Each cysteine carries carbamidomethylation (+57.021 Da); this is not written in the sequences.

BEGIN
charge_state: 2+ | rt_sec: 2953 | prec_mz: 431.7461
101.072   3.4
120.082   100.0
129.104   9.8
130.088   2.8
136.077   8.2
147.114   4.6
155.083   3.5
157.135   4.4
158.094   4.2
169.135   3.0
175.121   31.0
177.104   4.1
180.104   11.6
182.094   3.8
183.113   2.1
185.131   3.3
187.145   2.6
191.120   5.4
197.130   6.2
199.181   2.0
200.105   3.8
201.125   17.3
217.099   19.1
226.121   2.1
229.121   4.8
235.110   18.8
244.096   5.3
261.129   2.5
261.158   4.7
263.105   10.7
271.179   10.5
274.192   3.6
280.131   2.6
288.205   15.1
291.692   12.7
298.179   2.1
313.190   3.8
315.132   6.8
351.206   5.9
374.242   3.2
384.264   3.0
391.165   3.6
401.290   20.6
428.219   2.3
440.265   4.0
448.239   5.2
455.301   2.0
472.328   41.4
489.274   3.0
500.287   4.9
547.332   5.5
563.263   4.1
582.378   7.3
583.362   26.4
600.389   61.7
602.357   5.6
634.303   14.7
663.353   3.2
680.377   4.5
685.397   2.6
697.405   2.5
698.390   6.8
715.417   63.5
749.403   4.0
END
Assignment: FDQALLR - high
Calculated monoisotopic mass: 861.4709 Da
Matched intensity: 68%
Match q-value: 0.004
From protein: Stress-70 protein, mitochondrial (HSPA9, P38646)
Position in protein: 278-284
Observed mass: 861.478 Da
Specificity: one end was not made by the enzyme
Matched peaks: [(120.082, "F immonium"), (715.417, "y6"), (600.389, "y5"), (472.328, "y4"), (175.121, "y1"), (583.362, "y5-NH3"), (401.290, "y3"), (235.110, "a2"), (288.205, "y2"), (263.105, "b2"), (271.179, "y2-NH3"), (698.390, "y6-NH3"), (315.132, "DQA internal"), (244.096, "DQ internal"), (157.135, "AL-CO internal"), (158.094, "y1-NH3"), (313.190, "QAL internal"), (200.105, "QA internal"), (391.165, "b3"), (101.072, "Q immonium"), (185.131, "AL internal"), (384.264, "y3-NH3"), (697.405, "y6-H2O"), (428.219, "DQAL internal"), (455.301, "y4-NH3")]

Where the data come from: Material from Homo sapiens was analysed. Sample details: strain: RKO; material: cell lysate; health: colorectal cancer; treatment: vehicle (DMSO). The digest was prepared with trypsin. Instrument: Orbitrap Fusion Lumos, HCD.